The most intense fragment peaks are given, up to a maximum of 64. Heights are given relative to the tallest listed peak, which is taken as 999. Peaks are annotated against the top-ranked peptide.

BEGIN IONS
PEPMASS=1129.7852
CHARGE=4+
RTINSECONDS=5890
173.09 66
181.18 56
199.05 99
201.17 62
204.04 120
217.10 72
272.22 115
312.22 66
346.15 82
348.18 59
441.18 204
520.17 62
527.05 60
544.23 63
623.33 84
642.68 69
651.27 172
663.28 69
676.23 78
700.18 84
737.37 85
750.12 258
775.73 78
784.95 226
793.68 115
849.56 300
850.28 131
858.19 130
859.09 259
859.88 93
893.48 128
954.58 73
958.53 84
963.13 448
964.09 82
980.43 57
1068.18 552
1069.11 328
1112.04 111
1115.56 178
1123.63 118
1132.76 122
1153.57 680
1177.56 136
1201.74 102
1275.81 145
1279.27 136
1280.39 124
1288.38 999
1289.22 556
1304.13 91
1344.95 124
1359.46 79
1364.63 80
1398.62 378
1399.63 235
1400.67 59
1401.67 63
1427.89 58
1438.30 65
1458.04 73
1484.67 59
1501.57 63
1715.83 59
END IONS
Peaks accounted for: a(2) (173.09); y(2) (272.22); b(3) (348.18); b(5) (520.17); y(11)^2 (651.27); y(12)^2 (700.18); b(15)-H2O^2 (849.56); b(15)^2 (858.19); y(17)^2 (963.13); y(19)^2 (1068.18); y(20)-H2O^2 (1123.63); y(20)^2 (1132.76); y(23)-H2O^2 (1279.27); y(23)^2 (1288.38); y(24)^2 or b(24)^2 (1344.95); y(12) (1398.62); y(12) iso1 (1399.63); y(25)^2 (1401.67); b(15) (1715.83)
Leading candidate: SLFGDDDKEFSEESEIIPTLEPLPSNEVPGHQSVFMNEPR [0.90]
PTMs: none
Theoretical neutral mass: 4515.1064 Da
Matched intensity: 42%
Backbone bonds with an ion: 10 of 39

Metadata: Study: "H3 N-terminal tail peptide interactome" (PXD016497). The origin of the sample is Xenopus laevis. The sample: material: egg extract; extract: biotinylated H3.3 N-terminal tail peptide pull-down, streptavidin beads. The enzyme used for digestion was trypsin. The instrument in this experiment was Orbitrap Fusion; ions were fragmented by HCD. MS2 resolution: low (0.5 m/z tolerance).